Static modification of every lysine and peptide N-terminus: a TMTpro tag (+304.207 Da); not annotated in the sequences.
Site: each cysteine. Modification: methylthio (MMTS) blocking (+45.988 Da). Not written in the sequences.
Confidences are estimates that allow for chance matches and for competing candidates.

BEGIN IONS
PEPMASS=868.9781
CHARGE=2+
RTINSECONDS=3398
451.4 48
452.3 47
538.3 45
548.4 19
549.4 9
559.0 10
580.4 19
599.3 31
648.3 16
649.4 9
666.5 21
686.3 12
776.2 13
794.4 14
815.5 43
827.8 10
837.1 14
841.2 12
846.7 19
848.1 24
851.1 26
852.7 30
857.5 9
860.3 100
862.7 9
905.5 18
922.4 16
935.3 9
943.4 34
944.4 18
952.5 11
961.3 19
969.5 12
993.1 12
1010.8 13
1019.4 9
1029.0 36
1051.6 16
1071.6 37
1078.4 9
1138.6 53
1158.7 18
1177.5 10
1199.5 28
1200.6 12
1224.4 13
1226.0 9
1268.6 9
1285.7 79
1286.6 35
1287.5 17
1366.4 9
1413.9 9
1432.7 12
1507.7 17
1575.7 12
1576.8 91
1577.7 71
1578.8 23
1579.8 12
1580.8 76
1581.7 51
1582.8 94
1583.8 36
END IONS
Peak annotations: 451.4 is y1 | 538.3 is y2 | 599.3 is b2 | 666.5 is y3 | 686.3 is b3 | 794.4 is y4 | 815.5 is b4 | 860.3 is prec-H2O 2+ | 905.5 is y5-NH3 | 922.4 is y5 | 943.4 is b5 | 944.4 is b5 isotope | 1051.6 is y6 | 1071.6 is b6 | 1138.6 is y7 | 1199.5 is b7 | 1200.6 is b7 isotope | 1268.6 is b8-H2O or y8-NH3 | 1285.7 is y8
Peptide candidates: {"FFSEQQQSK": 0.99}
Modified residues: only the fixed ones; Intensity explained: 38%; Backbone bonds with an ion: 8 of 8; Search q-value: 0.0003; Protein match: Protein PRRC2C (PRRC2C, Q9Y520); Protein positions: 2824-2832; Taxon: Homo sapiens; Neutral mass: 1735.942 Da

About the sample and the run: Sampled organism(s): Homo sapiens. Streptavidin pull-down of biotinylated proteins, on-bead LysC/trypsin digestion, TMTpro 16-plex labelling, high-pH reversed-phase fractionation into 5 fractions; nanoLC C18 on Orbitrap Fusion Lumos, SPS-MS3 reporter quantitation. Recorded for this sample: strain: neuroblastoma cell line expressing inducible ALK-BirA*; material: cells; extract: streptavidin pull-down of biotinylated proteins. Proteolysis: trypsin. Instrument and fragmentation method: Orbitrap Fusion Lumos, CID. Fragment m/z values are accurate only to about 0.5.